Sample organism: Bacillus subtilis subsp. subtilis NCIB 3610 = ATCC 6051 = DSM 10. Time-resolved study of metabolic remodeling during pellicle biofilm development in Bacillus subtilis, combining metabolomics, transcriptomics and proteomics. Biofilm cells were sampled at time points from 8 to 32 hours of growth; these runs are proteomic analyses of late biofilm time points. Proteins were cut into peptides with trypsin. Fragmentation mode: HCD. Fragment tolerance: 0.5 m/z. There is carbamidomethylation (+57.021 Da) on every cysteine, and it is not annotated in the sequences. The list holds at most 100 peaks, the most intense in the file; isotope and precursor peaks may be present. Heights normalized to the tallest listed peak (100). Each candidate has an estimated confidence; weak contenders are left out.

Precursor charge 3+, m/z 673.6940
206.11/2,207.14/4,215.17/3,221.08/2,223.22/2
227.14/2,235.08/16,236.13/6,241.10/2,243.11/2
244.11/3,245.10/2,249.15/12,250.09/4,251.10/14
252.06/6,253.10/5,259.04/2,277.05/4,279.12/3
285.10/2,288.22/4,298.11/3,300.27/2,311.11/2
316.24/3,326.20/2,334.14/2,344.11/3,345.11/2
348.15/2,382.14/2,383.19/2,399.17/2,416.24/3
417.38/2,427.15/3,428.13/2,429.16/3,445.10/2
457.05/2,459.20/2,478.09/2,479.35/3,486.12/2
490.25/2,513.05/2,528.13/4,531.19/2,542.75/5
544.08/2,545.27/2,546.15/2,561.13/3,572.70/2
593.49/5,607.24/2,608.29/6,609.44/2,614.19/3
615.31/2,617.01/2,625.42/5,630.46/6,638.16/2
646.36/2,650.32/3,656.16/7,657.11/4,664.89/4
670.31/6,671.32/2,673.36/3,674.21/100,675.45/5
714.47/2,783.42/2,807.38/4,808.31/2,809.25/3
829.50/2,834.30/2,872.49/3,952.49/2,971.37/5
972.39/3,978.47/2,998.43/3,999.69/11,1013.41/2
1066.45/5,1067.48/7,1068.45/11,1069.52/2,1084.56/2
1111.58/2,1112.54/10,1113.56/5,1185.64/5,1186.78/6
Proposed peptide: no peptide assigned